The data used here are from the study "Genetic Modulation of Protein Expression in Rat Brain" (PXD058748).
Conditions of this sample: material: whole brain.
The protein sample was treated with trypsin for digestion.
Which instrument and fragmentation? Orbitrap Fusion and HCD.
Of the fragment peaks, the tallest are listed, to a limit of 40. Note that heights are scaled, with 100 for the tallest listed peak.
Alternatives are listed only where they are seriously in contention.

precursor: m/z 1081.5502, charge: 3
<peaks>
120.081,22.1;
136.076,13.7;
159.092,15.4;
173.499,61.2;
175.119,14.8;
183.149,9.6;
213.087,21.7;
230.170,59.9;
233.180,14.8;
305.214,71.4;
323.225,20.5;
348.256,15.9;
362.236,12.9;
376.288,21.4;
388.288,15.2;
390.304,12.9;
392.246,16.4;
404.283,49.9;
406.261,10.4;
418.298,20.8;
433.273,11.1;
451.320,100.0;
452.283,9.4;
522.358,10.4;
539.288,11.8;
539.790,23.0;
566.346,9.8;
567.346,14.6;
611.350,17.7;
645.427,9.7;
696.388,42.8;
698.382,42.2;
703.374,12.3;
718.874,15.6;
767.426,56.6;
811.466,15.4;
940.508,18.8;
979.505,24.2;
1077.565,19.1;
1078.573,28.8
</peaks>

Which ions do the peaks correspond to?
Y immonium: 136.076
W immonium: 159.092
PD internal: 213.087
intact tag: 305.214
a1: 376.288
b1: 404.283
y1: 451.320
y6++: 539.288
b2: 567.346
y2: 611.350
b3: 696.388
y3: 698.382
y9++: 703.374
b4: 767.426
y4: 811.466
y5: 940.508
b6: 979.505
y6: 1077.565
b7: 1078.573

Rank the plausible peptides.
1. [+304.2071]-VYEAPDVMNLSQWSLQHEISC[+57.0215]K[+304.2071] [99%]

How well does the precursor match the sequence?
The theoretical value, m/z 1081.5538, yields a relative error of -3.4 ppm.

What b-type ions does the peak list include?
b1, b2, b3, b4, b6 and b7.

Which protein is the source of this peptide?
Nucleoporin SEH1 (rCG_46902, A6IXW2), residues 582 to 603; the same sequence is also encoded elsewhere (other genes: 2).

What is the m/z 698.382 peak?
Peak at m/z 698.382, assigned y3: the last 3 residues (SCK), charge 1+.